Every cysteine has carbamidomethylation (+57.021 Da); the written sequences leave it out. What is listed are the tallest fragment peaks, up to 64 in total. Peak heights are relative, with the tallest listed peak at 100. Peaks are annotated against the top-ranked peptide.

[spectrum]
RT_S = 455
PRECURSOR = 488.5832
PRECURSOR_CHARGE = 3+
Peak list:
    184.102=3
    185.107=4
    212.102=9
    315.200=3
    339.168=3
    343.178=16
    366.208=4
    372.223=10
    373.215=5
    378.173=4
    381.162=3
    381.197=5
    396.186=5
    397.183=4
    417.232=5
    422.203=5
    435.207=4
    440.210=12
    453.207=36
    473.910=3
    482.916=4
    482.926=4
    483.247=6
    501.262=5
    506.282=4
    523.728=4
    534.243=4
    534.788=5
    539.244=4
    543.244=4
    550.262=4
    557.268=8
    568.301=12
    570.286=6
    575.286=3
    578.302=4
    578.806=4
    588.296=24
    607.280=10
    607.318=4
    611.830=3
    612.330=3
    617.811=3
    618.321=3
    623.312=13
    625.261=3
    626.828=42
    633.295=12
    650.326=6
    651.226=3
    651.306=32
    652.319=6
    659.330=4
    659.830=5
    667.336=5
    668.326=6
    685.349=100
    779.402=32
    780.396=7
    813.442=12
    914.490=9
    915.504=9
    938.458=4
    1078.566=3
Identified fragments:
y3: 315.200
y4: 372.223
y5: 501.262
y6: 588.296
y7: 685.349
y7++: 343.178
y8: 813.442
y9: 914.490
y11++: 534.788
y12++: 578.302
y13++: 626.828
b2: 212.102
b4: 396.186
b5: 453.207
b6: 550.262
b7: 651.306
b8: 779.402
b14++: 659.330
y6-H2O: 570.286
y7-H2O: 667.336
y7-NH3: 668.326
y13-NH3++: 618.321
y14-NH3++: 659.830
b4-H2O: 378.173
b7-H2O: 633.295
b8-H2O++: 381.197
a7: 623.312
prec-NH3+++: 482.916
internal PSGP: 339.168
internal PSGPT: 440.210
internal PSEGPA: 539.244
prec-NH3+++ isotope: 483.247
y12++ isotope: 578.806
Best hit: QT(-h2o)PSGPTKPSEGPAK
Assignment confidence: fairly high, 90%
Modified residues: dehydration on T2 | Monoisotopic mass: 1462.7416 Da | Share of listed intensity explained: 75% | Bond coverage: 12 of 14 | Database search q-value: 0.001 | From protein: Leiomodin-1 (LMOD1, P29536) | Observed mass: 1462.728 Da

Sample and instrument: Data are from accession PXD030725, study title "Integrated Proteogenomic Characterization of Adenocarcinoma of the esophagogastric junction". Sample origin: Homo sapiens. Experimental condition: material: esophagogastric junction tissue. Cleavage enzyme: trypsin. MS instrument: autoflex.